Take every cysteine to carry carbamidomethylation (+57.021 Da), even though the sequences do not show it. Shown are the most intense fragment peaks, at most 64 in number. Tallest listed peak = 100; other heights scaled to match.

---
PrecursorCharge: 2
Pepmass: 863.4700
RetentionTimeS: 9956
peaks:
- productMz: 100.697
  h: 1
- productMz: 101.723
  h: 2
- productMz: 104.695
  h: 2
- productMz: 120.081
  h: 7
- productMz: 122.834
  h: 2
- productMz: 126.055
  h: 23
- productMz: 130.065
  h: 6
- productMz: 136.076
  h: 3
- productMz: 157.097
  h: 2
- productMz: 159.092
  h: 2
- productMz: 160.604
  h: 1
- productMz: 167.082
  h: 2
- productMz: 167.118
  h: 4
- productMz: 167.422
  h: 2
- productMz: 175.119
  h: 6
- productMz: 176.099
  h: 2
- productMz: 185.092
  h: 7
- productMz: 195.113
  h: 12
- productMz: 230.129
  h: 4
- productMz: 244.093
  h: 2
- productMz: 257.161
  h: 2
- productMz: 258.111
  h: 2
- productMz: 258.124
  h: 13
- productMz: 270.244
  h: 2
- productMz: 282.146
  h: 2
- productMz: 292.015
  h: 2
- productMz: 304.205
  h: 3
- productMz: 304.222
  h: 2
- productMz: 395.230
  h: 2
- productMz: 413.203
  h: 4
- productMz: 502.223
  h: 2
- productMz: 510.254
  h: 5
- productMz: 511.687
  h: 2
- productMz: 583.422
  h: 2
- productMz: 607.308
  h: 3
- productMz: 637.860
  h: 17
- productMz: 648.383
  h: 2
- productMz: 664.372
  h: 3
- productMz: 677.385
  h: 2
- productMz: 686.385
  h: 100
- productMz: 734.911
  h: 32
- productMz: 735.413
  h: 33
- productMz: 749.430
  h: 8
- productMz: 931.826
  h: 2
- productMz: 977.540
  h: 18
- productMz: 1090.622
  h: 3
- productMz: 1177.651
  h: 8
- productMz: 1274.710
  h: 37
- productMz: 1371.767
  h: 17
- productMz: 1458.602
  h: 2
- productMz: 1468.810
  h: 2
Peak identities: {"120.081": "immonium F", "157.097": "internal-PS-CO", "159.092": "immonium W", "167.082": "internal-PS-H2O", "167.118": "internal-PP-CO", "175.119": "y1", "185.092": "internal-PS", "195.113": "internal-PP", "230.129": "a2", "257.161": "y2-NH3", "258.124": "b2", "282.146": "internal-PPS", "395.230": "internal-PPSI", "413.203": "internal-PSID", "510.254": "internal-PPSID", "607.308": "internal-PPPSID", "637.860": "y11^2+", "648.383": "y5", "677.385": "y12-H2O^2+", "686.385": "y12^2+", "734.911": "y13^2+", "735.413": "y13^2+ 13C", "749.430": "y6", "977.540": "y8", "1090.622": "y9", "1177.651": "y10", "1274.710": "y11", "1371.767": "y12", "1468.810": "y13"}
First choice: WAPPPSIDLTNFLVR
Confidence: high
Modifications: none
Theoretical neutral mass: 1724.9250 Da
Error: +0.3 ppm
Intensity explained: 84%
Protein match: Fibronectin (FN1, P02751)
Protein positions: 1378-1392
Neutral mass: 1724.925 Da
Specificity: one end was not made by the enzyme

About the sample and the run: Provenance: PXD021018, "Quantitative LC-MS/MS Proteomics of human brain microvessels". Taxonomy: Homo sapiens. Label-free quantitative proteomics of microvessels isolated from human brain samples to measure drug-metabolizing enzymes, transporters and other proteins for use in physiologically based pharmacokinetic models. The samples are individual donor brains. Sample conditions: material: brain microvessels; extract: tryptic peptides (FASP). For digestion, trypsin was used. Which instrument and fragmentation? Q Exactive HF and HCD.